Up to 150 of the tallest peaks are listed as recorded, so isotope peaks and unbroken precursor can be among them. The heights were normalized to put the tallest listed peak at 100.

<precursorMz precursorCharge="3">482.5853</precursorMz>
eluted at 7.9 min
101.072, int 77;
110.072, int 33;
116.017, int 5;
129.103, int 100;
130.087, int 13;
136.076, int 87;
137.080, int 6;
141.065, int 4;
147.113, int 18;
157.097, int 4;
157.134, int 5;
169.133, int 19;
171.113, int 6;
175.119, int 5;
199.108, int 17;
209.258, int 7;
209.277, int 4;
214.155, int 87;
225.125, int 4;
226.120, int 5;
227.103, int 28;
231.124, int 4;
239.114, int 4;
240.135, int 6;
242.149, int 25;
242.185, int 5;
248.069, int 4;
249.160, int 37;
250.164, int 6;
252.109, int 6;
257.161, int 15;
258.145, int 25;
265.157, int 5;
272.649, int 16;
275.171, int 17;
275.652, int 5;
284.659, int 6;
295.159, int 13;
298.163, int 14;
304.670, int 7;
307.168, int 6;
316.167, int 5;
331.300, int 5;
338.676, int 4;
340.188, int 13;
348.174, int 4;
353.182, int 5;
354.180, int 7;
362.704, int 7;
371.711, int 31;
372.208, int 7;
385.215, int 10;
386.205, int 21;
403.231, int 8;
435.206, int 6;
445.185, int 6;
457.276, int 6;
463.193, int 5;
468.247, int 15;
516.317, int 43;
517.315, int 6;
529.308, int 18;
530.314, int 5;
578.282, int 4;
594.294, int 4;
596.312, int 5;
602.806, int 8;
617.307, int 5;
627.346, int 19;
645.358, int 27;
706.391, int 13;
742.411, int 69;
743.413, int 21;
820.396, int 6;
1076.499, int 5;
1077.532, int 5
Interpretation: [Carbamidomethyl]-ALKSC[Carbamidomethyl]SPELQQK (confidence 75%) / none of these (confidence 25%)
Measured neutral mass: 1444.734 Da
Fragment matches: [(147.113, "y1"), (275.171, "y2"), (403.231, "y3"), (516.317, "y4"), (645.358, "y5"), (742.411, "y6"), (371.711, "y6++"), (1076.499, "y9"), (602.806, "y10++"), (242.149, "b2"), (457.276, "b4"), (617.307, "b5"), (129.103, "y1-H2O"), (130.087, "y1-NH3"), (257.161, "y2-H2O"), (258.145, "y2-NH3"), (386.205, "y3-NH3"), (627.346, "y5-H2O"), (362.704, "y6-H2O++"), (594.294, "y10-NH3++"), (101.072, "a1"), (214.155, "a2"), (199.108, "PE-CO internal"), (227.103, "PE internal"), (242.185, "LK internal"), (248.069, "SC[Carbamidomethyl] internal"), (340.188, "PEL internal"), (468.247, "PELQ internal"), (743.413, "y6 isotope")]

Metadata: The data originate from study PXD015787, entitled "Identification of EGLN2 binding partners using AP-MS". Origin (species): Homo sapiens. Experimental condition: material: cell lysate GST pull-down; extract: GST affinity purification, tryptic peptides. Cleaved with trypsin. Run on Q Exactive, fragmented with HCD.